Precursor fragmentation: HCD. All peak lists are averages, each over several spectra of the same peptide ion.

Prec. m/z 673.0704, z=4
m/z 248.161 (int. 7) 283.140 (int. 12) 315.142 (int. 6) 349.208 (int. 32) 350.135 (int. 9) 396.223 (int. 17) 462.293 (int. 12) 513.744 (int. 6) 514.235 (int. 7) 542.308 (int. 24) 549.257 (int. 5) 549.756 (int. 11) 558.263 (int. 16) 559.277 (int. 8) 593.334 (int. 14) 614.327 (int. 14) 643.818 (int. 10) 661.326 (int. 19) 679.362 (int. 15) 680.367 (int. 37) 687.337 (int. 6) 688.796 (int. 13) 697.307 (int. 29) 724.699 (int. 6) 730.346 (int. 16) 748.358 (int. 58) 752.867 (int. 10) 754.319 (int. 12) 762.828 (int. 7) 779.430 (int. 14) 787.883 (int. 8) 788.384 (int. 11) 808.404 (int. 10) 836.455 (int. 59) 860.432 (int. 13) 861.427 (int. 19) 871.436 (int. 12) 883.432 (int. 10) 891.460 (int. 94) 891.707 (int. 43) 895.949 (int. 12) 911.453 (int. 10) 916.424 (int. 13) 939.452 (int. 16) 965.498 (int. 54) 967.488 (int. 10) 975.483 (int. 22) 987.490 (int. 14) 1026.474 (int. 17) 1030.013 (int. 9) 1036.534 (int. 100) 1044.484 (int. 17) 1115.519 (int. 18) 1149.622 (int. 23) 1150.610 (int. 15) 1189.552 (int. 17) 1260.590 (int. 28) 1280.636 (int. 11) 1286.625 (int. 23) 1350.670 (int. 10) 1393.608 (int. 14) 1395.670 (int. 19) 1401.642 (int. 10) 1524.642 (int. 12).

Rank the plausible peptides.
  KNSQTGNWQAYDM(ox)IAEGVSMITTK | firm, 99%

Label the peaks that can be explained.
y10 at 1036.534, y8 at 836.455, y9 at 965.498, y6 at 680.367, y3 at 349.208, b12(2+) at 697.307, b11-H2O at 1260.590, y11 at 1149.622, b10 at 1115.519, b9 at 1044.484, b9-H2O at 1026.474, b7 at 730.346, b10(2+) at 558.263, y11+i at 1150.610, y7 at 779.430, b12 at 1393.608, y5 at 593.334, b8 at 916.424, b12-NH3(2+) at 688.796, y4 at 462.293, y14(2+)+i at 788.384, b10-NH3(2+) at 549.756, AYD internal at 350.135, b5 at 559.277, y14(2+) at 787.883, y2 at 248.161, b9-NH3(2+) at 514.235, WQ internal at 315.142, b9-H2O(2+) at 513.744, b10-H2O(2+) at 549.257

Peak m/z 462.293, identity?
m/z 462.293 is due to y4, that is, the last 4 residues (ITTK), charge 1+.